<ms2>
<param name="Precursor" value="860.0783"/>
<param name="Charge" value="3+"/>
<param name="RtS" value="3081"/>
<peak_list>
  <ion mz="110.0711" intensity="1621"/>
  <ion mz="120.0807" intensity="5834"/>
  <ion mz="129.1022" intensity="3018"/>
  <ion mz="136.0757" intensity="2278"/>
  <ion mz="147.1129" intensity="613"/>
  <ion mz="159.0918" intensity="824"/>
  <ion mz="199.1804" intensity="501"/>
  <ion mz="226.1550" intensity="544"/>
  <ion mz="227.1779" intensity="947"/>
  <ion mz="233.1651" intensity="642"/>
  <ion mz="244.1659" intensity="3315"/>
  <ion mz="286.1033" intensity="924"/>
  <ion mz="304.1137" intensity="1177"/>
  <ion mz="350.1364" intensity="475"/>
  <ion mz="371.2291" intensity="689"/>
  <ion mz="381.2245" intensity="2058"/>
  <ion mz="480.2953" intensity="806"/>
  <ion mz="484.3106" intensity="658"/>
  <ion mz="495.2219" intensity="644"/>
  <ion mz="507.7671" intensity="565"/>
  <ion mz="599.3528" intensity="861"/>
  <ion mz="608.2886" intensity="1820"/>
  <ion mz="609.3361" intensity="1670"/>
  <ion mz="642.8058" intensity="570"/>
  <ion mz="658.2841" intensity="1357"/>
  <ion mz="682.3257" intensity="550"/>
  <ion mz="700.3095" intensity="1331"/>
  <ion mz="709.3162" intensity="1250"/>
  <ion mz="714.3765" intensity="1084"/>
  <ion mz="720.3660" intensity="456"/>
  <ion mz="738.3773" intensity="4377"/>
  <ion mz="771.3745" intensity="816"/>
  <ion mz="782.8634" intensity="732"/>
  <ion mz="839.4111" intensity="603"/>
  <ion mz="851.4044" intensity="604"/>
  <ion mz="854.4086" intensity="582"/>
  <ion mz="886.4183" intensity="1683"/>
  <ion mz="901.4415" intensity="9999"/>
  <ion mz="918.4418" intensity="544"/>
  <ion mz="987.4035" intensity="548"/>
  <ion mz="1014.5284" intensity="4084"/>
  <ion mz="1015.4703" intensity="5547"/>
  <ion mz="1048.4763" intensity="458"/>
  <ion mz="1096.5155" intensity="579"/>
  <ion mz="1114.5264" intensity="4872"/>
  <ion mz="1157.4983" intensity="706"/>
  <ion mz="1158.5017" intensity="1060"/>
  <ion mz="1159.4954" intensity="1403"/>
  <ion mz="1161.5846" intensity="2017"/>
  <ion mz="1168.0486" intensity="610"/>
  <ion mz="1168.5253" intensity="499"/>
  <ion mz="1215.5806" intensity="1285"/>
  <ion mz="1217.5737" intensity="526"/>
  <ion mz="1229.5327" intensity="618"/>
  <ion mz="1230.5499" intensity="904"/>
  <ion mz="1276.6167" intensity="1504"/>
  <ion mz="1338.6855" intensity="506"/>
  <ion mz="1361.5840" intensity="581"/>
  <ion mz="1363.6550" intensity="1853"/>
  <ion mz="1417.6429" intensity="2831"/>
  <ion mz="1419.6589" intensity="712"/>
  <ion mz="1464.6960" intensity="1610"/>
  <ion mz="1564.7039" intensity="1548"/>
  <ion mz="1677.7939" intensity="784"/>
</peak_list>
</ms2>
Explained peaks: 901.4415 -> y7+ | 120.0807 -> immonium F | 1015.4703 -> b9+ | 1114.5264 -> b10+ | 738.3773 -> y6+ | 1014.5284 -> y8+ | 244.1659 -> y2+ | 129.1022 -> y1-H2O+ | 1417.6429 -> b13+ | 136.0757 -> immonium Y | 381.2245 -> y3+ | 1161.5846 -> y9+ | 1363.6550 -> y11+ | 608.2886 -> b11++ | 886.4183 -> b8+ | 609.3361 -> y5+ | 110.0711 -> immonium H | 1464.6960 -> y12+ | 1564.7039 -> b14+ | 1276.6167 -> y10+ | 700.3095 -> b13-H2O++ | 1215.5806 -> b11+ | 709.3162 -> b13++ | 304.1137 -> int. TSD | 714.3765 -> b6+ | 286.1033 -> int. TSD-H2O | 771.3745 -> b7+ | 480.2953 -> y4+ | 1677.7939 -> b15+ | 782.8634 -> b14++ | 371.2291 -> b3+ | 484.3106 -> b4+ | 495.2219 -> int. EEVH | 147.1129 -> y1+ | 1168.0486 -> b20++ | 839.4111 -> b15++ | 854.4086 -> prec-NH3+++ | 1096.5155 -> b10-H2O+ | 642.8058 -> b12-H2O++ | 507.7671 -> y8++ | 682.3257 -> y11++ | 226.1550 -> y2-H2O+ | 350.1364 -> int. SDF | 720.3660 -> y6-H2O+
Likeliest peptide: KLEIDN[Deamidated]GDEVTSDFLYEEVHPK 0.95
PTMs: deamidation on N6
Theoretical neutral mass: 2577.2122 Da
Mass error: +0.3 ppm
Matched intensity: 85%
Bond coverage: 18 of 21
Order not shown by the fragments: K1-E3, D5-N6

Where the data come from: Organism(s): Scophthalmus maximus. Liver homogenised in sucrose buffer, lipid droplets purified by ultracentrifugation and washing, proteins extracted; 4D label-free LC-MS/MS on Q Exactive HF. Experimental condition: material: liver lipid droplets; time: 48 hours post-injection; treatment: PBS injection (control). The sample was digested using trypsin. The instrument was Q Exactive HF, and the fragmentation method was HCD.